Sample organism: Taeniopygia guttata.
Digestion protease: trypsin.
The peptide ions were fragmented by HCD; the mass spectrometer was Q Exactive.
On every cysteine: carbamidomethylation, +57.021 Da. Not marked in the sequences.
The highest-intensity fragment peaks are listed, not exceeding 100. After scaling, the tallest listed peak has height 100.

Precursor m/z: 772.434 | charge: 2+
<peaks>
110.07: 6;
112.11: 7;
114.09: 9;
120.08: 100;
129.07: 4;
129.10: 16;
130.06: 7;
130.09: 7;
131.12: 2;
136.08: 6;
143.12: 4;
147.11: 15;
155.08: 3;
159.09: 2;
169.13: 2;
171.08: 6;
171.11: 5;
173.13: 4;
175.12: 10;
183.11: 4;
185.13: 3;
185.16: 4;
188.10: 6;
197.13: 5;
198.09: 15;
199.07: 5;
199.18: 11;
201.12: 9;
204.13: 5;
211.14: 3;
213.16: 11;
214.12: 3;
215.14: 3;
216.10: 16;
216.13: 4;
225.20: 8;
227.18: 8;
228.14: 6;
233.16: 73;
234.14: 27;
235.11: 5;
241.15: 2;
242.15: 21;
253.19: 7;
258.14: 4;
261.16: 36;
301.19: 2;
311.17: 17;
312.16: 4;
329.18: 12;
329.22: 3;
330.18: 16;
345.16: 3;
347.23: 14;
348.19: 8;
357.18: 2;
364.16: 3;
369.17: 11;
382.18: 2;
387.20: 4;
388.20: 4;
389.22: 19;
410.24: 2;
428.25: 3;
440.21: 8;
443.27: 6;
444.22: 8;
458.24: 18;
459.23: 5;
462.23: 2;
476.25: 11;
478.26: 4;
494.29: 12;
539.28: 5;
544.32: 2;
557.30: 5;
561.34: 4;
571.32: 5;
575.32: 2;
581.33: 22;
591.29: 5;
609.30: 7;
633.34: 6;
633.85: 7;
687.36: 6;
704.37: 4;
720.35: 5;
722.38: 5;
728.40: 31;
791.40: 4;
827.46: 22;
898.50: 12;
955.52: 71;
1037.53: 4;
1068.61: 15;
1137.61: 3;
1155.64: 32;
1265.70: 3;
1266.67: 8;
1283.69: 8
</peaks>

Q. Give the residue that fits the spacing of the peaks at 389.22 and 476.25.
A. The interval measures 87.03 and matches serine (S), residue mass 87.03.

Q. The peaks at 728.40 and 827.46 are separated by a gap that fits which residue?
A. That is a gap of 99.06, so it matches valine (V) (residue mass 99.07).

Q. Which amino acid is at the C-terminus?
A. It is lysine (K).

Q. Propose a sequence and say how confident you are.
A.
  FLQSLGAVFSFISK 99%

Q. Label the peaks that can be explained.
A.
y1	147.11
y2	234.14
y3	347.23
y4	494.29
y5	581.33
y6	728.40
y7	827.46
y8	898.50
y9	955.52
y9^2+	478.26
y10	1068.61
y11	1155.64
b2	261.16
b3	389.22
b4	476.25
y1-H2O	129.10
y1-NH3	130.09
y2-H2O	216.13
y3-H2O	329.22
y12-H2O	1265.70
y12-NH3	1266.67
y12-H2O^2+	633.34
b4-H2O	458.24
b5-H2O	571.32
a2	233.16
internal GA	129.07
internal LG-CO	143.12
internal LG	171.11
internal SL-CO	173.13
internal SL-H2O	183.11
internal QS-CO	188.10
internal QS-H2O	198.09
internal SL	201.12
internal QS	216.10
internal GAV	228.14
internal FS	235.11
internal LQ	242.15
internal SLG	258.14
internal LQS-H2O	311.17
internal LQS	329.18
internal SFI-H2O	330.18
internal SFI	348.19
internal FSF-H2O	364.16
internal FSF	382.18
immonium F	120.08

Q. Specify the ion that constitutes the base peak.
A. For m/z 120.08, the assignment is immonium F: the immonium ion of phenylalanine.

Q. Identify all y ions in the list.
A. y1, y2, y3, y4, y5, y6, y7, y8, y9, y10 and y11.

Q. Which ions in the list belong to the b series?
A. b2, b3 and b4.

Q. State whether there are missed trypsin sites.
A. It has none.